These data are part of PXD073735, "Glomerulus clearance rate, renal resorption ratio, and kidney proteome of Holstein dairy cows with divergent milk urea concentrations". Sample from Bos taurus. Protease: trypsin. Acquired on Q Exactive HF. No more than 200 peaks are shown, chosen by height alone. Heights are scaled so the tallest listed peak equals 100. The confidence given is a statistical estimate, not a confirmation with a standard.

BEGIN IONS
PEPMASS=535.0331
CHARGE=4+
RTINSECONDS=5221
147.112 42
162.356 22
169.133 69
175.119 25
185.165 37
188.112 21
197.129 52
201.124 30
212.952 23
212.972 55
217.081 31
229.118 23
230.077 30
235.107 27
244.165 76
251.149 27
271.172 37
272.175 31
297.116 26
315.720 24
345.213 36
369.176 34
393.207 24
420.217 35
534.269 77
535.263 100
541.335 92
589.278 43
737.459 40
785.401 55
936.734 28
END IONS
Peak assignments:
y1	147.112
y2	244.165
y3	345.213
y5	541.335
y5++	271.172
y7	737.459
b2	230.077
Putative IDs:
- NDLMEYAKQHGIPVPVTPK	0.90
Monoisotopic mass: 2136.1038 Da; Error: -0.2 ppm; Bonds covered: 6 of 18; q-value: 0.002; Protein match: Argininosuccinate synthase (ASS1, P14568); Taxon: Bos taurus; Observed mass: 2136.103 Da; Residues whose order the peaks leave open: N1-D2, L3-I12, P13-V14, P15-V16